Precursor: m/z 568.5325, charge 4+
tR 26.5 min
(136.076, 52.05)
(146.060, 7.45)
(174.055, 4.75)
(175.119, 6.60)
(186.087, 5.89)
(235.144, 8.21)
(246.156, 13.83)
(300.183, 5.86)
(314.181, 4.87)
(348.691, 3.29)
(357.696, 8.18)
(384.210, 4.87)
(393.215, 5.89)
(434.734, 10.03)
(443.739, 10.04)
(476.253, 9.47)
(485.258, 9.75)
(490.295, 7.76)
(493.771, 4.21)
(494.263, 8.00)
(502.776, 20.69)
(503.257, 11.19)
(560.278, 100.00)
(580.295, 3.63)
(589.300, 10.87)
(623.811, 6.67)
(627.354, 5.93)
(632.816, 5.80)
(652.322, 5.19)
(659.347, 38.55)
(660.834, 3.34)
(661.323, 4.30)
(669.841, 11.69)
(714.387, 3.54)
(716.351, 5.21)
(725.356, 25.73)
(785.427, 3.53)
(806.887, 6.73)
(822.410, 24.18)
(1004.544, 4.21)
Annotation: y1 at 175.119; y2 at 246.156; y5 at 503.257; y6 at 560.278; y7 at 659.347; y8 at 822.410; b2 at 490.295; b3 at 627.354; b3^2 at 314.181; b4 at 714.387; b4^2 at 357.696; b5 at 785.427; b5^2 at 393.215; b6^2 at 443.739; b7^2 at 494.263; b8^2 at 589.300; b9^2 at 632.816; b10^2 at 661.323; b11^2 at 725.356; b12^2 at 806.887; b4-H2O^2 at 348.691; b5-H2O^2 at 384.210; b6-H2O^2 at 434.734; b7-H2O^2 at 485.258; b8-H2O^2 at 580.295; b9-H2O^2 at 623.811; b10-H2O^2 at 652.322; b11-H2O^2 at 716.351; internal GQ at 186.087; Y immonium at 136.076
Candidate: (+304.21)-NAHSATTW(+3.99)SGQYVGGAEAR
Posterior probability: 0.90
Theoretical neutral mass: 2270.1001 Da; Precursor mass error: +0.4 ppm; Matched intensity: 84%; Protein: Streptavidin (P22629); Taxon: Streptomyces avidinii; Precursor neutral mass: 2270.101 Da; Order not shown by the fragments: N1-A2, G15-E17

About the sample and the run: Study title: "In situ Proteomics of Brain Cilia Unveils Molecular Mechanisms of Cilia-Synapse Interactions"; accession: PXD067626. The sample analysed here came from Mus musculus. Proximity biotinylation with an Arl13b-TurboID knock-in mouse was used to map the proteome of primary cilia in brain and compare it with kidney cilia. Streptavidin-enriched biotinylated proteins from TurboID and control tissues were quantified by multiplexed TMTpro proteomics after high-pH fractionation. Recorded for this sample: extract: streptavidin-enriched biotinylated proteins; fraction: fraction 5. Digestion was done with trypsin. Note that fragmentation was by HCD.